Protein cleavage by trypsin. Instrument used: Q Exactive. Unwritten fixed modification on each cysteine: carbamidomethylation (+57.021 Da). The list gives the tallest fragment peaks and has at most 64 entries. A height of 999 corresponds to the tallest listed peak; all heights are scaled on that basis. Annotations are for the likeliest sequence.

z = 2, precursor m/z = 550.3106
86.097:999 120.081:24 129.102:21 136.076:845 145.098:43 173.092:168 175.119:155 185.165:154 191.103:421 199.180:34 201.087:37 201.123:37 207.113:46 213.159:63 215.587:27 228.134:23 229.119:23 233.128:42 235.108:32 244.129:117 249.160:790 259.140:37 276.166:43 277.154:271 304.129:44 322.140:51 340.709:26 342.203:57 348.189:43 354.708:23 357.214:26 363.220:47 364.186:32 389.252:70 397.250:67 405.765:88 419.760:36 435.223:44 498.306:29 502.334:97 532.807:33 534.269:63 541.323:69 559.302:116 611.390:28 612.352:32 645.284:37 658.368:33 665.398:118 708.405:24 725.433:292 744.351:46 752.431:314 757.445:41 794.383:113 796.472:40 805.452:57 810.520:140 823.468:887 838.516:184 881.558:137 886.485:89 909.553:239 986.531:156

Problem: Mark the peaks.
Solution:
ion	m/z
imm(L/I)	86.097
imm(Y)	136.076
y1+	175.119
internal YA-CO	207.113
internal YA	235.108
a2+	249.160
y2+	276.166
b2+	277.154
internal YAS-H2O	304.129
internal YAS	322.140
b3+	348.189
internal SYL	364.186
y3+	389.252
b4+	435.223
y4+	502.334
y5+	665.398
y6+	752.431
y7-H2O+	805.452
y7+	823.468
y8+	986.531

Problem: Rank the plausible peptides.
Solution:
1) LYASYLITR: 0.99
Probably mixed in: VIEVVPGMVR (2+, m/z 549.82): b2+ 213.159, b3+ 342.203, y5+ 559.302, y6+ 658.368, y8+ 886.485